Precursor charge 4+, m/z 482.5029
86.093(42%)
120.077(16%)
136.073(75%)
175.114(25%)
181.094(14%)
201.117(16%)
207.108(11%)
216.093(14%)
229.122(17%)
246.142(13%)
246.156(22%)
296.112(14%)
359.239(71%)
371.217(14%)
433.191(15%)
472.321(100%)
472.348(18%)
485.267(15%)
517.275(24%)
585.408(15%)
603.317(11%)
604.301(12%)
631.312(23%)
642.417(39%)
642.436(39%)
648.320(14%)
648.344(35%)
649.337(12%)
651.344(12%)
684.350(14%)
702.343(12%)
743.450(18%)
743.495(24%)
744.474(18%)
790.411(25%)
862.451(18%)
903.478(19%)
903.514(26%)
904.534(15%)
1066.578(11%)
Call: VGLTNYAAAYC[Carbamidomethyl]TGLLLAR 99%
Formula: C86H139N23O25S | Theoretical neutral mass: 1926.0033 Da | Intensity explained: 54% | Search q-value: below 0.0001 | Protein match: Large ribosomal subunit protein uL18 (RPL5, P46777) | Residues: 90-107 | Species: Homo sapiens | Residues whose order the peaks leave open: V1-N5, C11-T12, A17-R18
Peaks accounted for: immonium L/I at 86.093, immonium Y at 136.073, y2 at 246.156, y3 at 359.239, y4 at 472.321, b5 at 485.267, y5 at 585.408, b6-NH3 at 631.312, y6 at 642.436, b6 at 648.344, b7-NH3 at 702.343, b8 at 790.411, y8 at 903.514, y9 at 1066.578

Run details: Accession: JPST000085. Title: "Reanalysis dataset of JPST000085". Sample species: Homo sapiens. Conditions of this sample: strain: 585A1 induced pluripotent stem cell line; material: cells. The protein sample was treated with trypsin for digestion. These spectra were measured on TripleTOF 5600.